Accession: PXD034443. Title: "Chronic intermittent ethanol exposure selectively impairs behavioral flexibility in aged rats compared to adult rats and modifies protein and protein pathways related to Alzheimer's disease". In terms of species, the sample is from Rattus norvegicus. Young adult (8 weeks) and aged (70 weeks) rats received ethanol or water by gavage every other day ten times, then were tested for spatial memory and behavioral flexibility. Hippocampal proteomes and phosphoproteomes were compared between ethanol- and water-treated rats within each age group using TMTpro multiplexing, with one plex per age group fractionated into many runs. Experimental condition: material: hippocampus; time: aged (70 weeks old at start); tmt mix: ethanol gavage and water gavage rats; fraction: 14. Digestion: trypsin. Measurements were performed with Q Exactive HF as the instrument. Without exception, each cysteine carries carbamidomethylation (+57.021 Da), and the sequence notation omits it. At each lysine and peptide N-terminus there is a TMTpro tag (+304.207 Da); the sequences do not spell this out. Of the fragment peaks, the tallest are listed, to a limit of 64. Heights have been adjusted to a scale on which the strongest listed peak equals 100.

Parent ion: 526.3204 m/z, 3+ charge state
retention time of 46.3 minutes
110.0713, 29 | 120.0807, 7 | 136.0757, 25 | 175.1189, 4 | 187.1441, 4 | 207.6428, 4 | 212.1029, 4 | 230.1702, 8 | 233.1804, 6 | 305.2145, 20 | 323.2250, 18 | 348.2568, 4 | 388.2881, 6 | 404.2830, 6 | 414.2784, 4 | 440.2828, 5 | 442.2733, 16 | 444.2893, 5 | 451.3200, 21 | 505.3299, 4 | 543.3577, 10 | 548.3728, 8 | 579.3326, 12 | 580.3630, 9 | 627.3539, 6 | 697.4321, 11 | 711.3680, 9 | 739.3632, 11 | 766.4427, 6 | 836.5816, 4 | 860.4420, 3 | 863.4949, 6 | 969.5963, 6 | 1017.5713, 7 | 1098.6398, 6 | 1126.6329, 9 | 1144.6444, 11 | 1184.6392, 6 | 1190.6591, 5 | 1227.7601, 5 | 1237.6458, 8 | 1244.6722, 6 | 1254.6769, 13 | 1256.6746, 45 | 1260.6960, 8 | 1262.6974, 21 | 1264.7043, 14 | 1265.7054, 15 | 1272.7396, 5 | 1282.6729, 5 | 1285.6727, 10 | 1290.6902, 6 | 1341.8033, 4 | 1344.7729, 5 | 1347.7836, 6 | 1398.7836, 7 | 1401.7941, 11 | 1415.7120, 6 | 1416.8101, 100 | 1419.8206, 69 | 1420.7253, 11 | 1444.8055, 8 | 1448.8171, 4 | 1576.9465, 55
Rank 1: RVPGPWEK
Reliability: probable
Modifications: only the fixed ones; Molecular formula: C61[13C]14H119N15[15N]4O17; Calculated monoisotopic mass: 1575.9382 Da; Share of listed intensity explained: 20%; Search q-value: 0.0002; Neutral mass: 1575.939 Da; Order not fixed by the main ion series: R1-V2, P3-G4
What each peak is:
  305.2145 cleaved tag
  451.3200 y1
  543.3577 b2-NH3
  580.3630 y2
  697.4321 b4-NH3
  766.4427 y3
  863.4949 y4
  1017.5713 y6
  1098.6398 a7
  1126.6329 b7
  1576.9465 p